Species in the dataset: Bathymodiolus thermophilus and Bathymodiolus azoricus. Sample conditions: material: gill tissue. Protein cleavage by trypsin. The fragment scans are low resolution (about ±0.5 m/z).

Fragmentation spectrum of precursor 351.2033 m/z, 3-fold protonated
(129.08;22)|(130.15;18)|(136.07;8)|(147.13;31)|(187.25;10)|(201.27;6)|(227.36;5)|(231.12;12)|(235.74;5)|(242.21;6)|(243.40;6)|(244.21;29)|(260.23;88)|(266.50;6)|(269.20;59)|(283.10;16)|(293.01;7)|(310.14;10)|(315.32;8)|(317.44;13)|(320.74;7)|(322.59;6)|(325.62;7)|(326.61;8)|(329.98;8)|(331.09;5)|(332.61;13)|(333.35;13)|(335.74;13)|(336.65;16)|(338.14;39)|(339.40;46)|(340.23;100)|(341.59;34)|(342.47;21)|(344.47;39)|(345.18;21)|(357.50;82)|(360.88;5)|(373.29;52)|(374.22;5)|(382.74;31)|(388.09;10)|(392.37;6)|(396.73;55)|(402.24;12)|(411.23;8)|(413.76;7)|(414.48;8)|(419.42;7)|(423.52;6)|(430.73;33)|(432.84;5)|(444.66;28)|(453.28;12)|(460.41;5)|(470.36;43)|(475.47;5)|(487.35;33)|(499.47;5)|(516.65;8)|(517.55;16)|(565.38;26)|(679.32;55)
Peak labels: 147.13: y1+ +K, 260.23: y2+ +I, 373.29: y3+ +I, 187.25: y3++, 487.35: y4+ +N, 244.21: y4++, 315.32: b2+ +KW, 402.24: b3+ +S, 565.38: b4+ +Y, 283.10: b4++, 679.32: b5+ +N, 340.23: b5++, 396.73: b6++ +I, 129.08: y1-H2O+, 242.21: y2-H2O+, 453.28: b7++ or y7-H2O++, 345.18: precursor-H2O+++, 136.07: Y immonium
Possible identities:
1. KWSYNIIK: 99%
Modified residues: none
Error: +1.8 ppm
Cleavages seen: 6 of 7
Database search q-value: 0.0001